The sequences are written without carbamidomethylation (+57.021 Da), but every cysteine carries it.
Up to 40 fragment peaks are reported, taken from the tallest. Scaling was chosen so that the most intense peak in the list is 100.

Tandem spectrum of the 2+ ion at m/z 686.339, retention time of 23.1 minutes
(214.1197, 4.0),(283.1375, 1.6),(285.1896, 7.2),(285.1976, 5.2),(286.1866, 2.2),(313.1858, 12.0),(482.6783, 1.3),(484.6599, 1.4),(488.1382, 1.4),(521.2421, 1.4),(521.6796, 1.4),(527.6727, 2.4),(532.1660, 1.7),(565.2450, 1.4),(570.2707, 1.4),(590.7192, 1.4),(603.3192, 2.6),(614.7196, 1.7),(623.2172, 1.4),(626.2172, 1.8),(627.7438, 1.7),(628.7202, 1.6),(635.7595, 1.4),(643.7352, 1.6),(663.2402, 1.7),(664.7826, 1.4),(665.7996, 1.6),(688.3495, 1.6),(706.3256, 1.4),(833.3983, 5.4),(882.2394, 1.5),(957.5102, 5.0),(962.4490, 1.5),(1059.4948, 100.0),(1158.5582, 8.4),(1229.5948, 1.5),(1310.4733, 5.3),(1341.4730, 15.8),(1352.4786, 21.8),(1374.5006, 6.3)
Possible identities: {"AAAVPETEIEGER": "confident, 99%"}
Theoretical neutral mass: 1370.6678 Da
Cleavages seen: 6 of 12
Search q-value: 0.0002
From protein: Aldo/keto reductase family protein (CCNA_03097, A0A0H3CCD3)
Protein's organism: Caulobacter vibrioides
Precursor neutral mass: 1370.663 Da
Peptide ends: one end was not made by the enzyme
Residues whose order the peaks leave open: T7-E8, I9-R13
Peak annotations:
(214.1197, 4.0) <b(3)>,(283.1375, 1.6) <?>,(285.1896, 7.2) <a(4)>,(285.1976, 5.2) <?>,(286.1866, 2.2) <?>,(313.1858, 12.0) <b(4)>,(482.6783, 1.3) <?>,(484.6599, 1.4) <?>,(488.1382, 1.4) <?>,(521.2421, 1.4) <y(9)-H2O 2+>,(521.6796, 1.4) <?>,(527.6727, 2.4) <?>,(532.1660, 1.7) <?>,(565.2450, 1.4) <?>,(570.2707, 1.4) <?>,(590.7192, 1.4) <?>,(603.3192, 2.6) <y(5)>,(614.7196, 1.7) <?>,(623.2172, 1.4) <?>,(626.2172, 1.8) <?>,(627.7438, 1.7) <?>,(628.7202, 1.6) <?>,(635.7595, 1.4) <?>,(643.7352, 1.6) <?>,(663.2402, 1.7) <?>,(664.7826, 1.4) <?>,(665.7996, 1.6) <?>,(688.3495, 1.6) <?>,(706.3256, 1.4) <?>,(833.3983, 5.4) <y(7)>,(882.2394, 1.5) <?>,(957.5102, 5.0) <?>,(962.4490, 1.5) <y(8)>,(1059.4948, 100.0) <y(9)>,(1158.5582, 8.4) <y(10)>,(1229.5948, 1.5) <y(11)>,(1310.4733, 5.3) <?>,(1341.4730, 15.8) <?>,(1352.4786, 21.8) <?>,(1374.5006, 6.3) <?>

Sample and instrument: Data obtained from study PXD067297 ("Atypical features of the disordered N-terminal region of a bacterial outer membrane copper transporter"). The material is from Caulobacter vibrioides NA1000. Conditions of this sample: strain: NA1000; medium: PYE. Digest: trypsin. The instrument in this experiment was timsTOF Pro.